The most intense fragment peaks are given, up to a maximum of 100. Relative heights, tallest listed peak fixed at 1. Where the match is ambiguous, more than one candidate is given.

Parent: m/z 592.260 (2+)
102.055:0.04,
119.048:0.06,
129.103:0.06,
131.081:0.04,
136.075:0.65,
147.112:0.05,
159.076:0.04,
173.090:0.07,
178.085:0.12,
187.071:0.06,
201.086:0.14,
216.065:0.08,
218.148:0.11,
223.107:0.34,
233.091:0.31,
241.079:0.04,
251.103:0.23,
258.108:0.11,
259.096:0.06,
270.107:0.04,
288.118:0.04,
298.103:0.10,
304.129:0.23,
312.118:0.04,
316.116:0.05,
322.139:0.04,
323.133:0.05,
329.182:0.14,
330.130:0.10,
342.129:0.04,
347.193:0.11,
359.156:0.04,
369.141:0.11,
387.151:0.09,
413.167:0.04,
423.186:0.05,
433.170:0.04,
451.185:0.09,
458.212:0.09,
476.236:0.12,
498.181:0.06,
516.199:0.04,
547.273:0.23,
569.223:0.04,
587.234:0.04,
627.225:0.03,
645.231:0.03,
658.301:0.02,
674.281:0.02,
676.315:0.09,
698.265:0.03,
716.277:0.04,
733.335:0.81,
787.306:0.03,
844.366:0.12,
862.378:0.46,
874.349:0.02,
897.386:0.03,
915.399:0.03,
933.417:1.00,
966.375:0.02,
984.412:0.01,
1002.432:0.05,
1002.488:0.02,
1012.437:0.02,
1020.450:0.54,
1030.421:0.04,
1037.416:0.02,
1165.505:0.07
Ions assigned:
147.112	y1 +K
218.148	y2 +A
347.193	y3 +E
476.236	y4 +E
547.273	y5 +A
676.315	y6 +E
733.335	y7 +G
862.378	y8 +E
933.417	y9 +A
1020.450	y10 +S
251.103	b2 +YS
322.139	b3 +A
451.185	b4 +E
966.375	b9
129.103	y1-H2O
329.182	y3-H2O
658.301	y6-H2O
844.366	y8-H2O
915.399	y9-H2O
458.212	y9-H2O++
1002.432	y10-H2O
233.091	b2-H2O
304.129	b3-H2O
433.170	b4-H2O
223.107	a2
423.186	a4
131.081	int. SA-CO
159.076	int. SA
187.071	int. EG
201.086	int. AE
258.108	int. AEG
270.107	int. SAE-H2O
288.118	int. SAE
298.103	int. EGE-H2O
312.118	int. EAE-H2O
316.116	int. EGE
330.130	int. EAE
387.151	int. AEGE
102.055	imm(E)
136.075	imm(Y)
Candidate sequences:
- YSAEGEAEEAK (99%)
Elemental formula: C49H74N12O22 | Calculated mass: 1182.5041 Da | Matched intensity: 84% | Precursor neutral mass: 1182.505 Da

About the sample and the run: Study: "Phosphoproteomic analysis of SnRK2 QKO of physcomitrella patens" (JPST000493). The sample: organism: Physcomitrella patens. Protease for the digest: trypsin. Acquired on TripleTOF 5600.